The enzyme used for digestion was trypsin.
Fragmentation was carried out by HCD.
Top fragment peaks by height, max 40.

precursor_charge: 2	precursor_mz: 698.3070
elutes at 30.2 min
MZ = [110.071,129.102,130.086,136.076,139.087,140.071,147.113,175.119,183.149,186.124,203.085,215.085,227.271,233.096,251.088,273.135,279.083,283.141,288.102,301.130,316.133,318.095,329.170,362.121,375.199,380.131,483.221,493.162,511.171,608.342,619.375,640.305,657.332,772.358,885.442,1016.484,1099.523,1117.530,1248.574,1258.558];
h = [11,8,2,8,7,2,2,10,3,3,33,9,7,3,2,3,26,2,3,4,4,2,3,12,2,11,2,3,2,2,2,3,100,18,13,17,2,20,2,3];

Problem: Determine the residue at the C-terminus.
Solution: Arginine, written R.

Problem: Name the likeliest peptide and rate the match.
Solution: M(+15.99)MTMLDPANAER - 85%; alternatively MM(+15.99)TMLDPANAER - 15%
Positional isomers that this scan does not fully resolve.

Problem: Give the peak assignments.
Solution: 175.119 is y1 | 215.085 is b2-64 | 233.096 is internal MT | 251.088 is a2 | 279.083 is b2 | 283.141 is internal PAN | 316.133 is b3-64 | 329.170 is y6^2 | 362.121 is b3-18 | 375.199 is y3 | 380.131 is b3 | 483.221 is internal PANAE | 493.162 is b4-18 | 511.171 is b4 | 640.305 is y6-17 | 657.332 is y6 | 772.358 is y7 | 885.442 is y8 | 1016.484 is y9 | 1099.523 is y10-18 | 1117.530 is y10 | 1248.574 is y11